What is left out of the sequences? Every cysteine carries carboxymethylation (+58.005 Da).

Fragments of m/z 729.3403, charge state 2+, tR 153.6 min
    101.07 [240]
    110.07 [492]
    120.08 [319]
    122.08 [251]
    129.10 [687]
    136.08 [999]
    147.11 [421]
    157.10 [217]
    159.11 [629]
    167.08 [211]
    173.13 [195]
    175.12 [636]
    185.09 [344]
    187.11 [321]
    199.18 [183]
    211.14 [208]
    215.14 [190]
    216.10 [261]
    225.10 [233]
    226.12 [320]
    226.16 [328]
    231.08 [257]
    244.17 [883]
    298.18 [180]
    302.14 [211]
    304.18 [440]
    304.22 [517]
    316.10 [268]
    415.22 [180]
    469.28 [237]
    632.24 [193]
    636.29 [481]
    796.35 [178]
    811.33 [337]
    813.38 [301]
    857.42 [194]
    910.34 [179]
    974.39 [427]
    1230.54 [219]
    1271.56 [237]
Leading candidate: SVPSLCGVDHTER (confidence 0.90)
Molecular formula: C59H96N18O23S | Matched intensity: 29% | Backbone bonds with an ion: 4 of 12 | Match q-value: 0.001 | Precursor neutral mass: 1456.666 Da
Assignments: 110.07 = H immonium | 159.11 = a2 | 175.12 = y1 | 187.11 = b2 | 298.18 = PSL internal | 636.29 = y11(2+) | 796.35 = y7-NH3 | 813.38 = y7 | 974.39 = y8 | 1271.56 = y11

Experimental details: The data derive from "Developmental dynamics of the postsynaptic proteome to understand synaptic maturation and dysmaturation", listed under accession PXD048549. Species listed for the study: Callithrix jacchus and Mus musculus. Protease: trypsin. Instrument = Q Exactive HF-X; fragmentation = HCD.